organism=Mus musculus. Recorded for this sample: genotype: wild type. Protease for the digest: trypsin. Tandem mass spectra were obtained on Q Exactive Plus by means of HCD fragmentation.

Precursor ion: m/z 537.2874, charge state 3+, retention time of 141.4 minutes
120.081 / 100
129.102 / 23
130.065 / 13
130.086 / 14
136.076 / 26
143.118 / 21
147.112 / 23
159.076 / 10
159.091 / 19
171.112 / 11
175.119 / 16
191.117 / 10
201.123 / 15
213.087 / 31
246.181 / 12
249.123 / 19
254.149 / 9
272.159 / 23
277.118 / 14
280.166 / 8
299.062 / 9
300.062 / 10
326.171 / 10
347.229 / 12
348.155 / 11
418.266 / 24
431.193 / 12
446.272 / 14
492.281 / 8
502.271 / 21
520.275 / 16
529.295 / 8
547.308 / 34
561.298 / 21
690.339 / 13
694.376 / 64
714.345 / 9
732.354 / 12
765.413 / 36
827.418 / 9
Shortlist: {"TGLFTPDLAFEATVK": "99%"}
Elemental formula: C75H116N16O23
Theoretical neutral mass: 1608.8399 Da
Share of listed intensity explained: 74%
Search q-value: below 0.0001
Neutral mass: 1608.840 Da
Residues the ladder does not order: T1-G2, F4-T5, P6-D7
Fragment ions: 147.11 y1; 246.18 y2; 347.23 y3; 418.27 y4; 547.31 y5; 694.38 y6; 765.41 y7; 159.08 b2; 272.16 b3; 520.28 b5; 732.35 b7; 129.10 y1-H2O; 130.09 y1-NH3; 201.12 y4-NH3 2+; 529.30 y5-H2O; 254.15 b3-H2O; 714.35 b7-H2O; 492.28 a5; 143.12 int(GL-CO); 171.11 int(GL); 213.09 int(PD); 249.12 int(FT); 277.12 int(FE); 326.17 int(PDL); 348.16 int(AFE); 120.08 F immonium